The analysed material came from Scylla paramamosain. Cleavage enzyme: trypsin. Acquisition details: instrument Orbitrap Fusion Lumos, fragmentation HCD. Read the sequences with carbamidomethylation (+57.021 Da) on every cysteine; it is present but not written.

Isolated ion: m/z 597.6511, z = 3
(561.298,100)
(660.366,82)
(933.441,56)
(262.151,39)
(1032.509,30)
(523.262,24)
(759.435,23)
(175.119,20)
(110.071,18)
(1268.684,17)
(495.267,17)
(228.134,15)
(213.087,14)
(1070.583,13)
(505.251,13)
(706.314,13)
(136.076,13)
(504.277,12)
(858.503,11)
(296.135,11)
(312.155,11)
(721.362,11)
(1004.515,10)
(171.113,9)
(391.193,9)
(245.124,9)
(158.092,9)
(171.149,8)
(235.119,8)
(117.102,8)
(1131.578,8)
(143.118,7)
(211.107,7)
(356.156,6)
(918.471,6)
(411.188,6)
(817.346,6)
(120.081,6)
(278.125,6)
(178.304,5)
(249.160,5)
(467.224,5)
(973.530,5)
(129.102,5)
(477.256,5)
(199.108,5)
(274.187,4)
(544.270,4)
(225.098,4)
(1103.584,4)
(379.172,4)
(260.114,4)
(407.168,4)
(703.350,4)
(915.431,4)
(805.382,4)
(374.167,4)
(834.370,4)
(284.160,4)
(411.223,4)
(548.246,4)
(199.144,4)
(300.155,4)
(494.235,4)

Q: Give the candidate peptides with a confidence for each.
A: VQASHPTPDVVVGLESR (confident, 99%)

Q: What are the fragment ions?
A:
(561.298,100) [y5]
(660.366,82) [y6]
(933.441,56) [b9]
(262.151,39) [y2]
(1032.509,30) [b10]
(523.262,24) [b5]
(759.435,23) [y7]
(175.119,20) [y1]
(110.071,18) [Imm-H]
(1268.684,17) [y12]
(495.267,17) [a5]
(228.134,15) [b2]
(213.087,14) [internal PD]
(1070.583,13) [y10]
(505.251,13) [b5-H2O]
(706.314,13) [unassigned]
(136.076,13) [unassigned]
(504.277,12) [y4]
(858.503,11) [y8]
(296.135,11) [internal ASH]
(312.155,11) [internal PDV]
(721.362,11) [b7]
(1004.515,10) [a10]
(171.113,9) [internal GL]
(391.193,9) [y3]
(245.124,9) [y2-NH3]
(158.092,9) [y1-NH3]
(171.149,8) [internal VV-CO]
(235.119,8) [internal HP]
(117.102,8) [unassigned]
(1131.578,8) [b11]
(143.118,7) [internal GL-CO]
(211.107,7) [b2-NH3]
(356.156,6) [unassigned]
(918.471,6) [unassigned]
(411.188,6) [internal PTPD]
(817.346,6) [unassigned]
(120.081,6) [unassigned]
(278.125,6) [internal ASH-H2O]
(178.304,5) [unassigned]
(249.160,5) [unassigned]
(467.224,5) [b9 2+]
(973.530,5) [y9]
(129.102,5) [unassigned]
(477.256,5) [unassigned]
(199.108,5) [internal PT]
(274.187,4) [unassigned]
(544.270,4) [y5-NH3]
(225.098,4) [internal SH]
(1103.584,4) [a11]
(379.172,4) [unassigned]
(260.114,4) [unassigned]
(407.168,4) [unassigned]
(703.350,4) [b7-H2O]
(915.431,4) [b9-H2O]
(805.382,4) [unassigned]
(374.167,4) [y3-NH3]
(834.370,4) [unassigned]
(284.160,4) [unassigned]
(411.223,4) [internal PDVV]
(548.246,4) [unassigned]
(199.144,4) [internal VV]
(300.155,4) [internal GLE]
(494.235,4) [unassigned]

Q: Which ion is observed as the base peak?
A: The annotation at m/z 561.298 is y5, which stands for the last 5 residues (GLESR), charge 1+.

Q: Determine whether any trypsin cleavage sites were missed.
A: None were missed.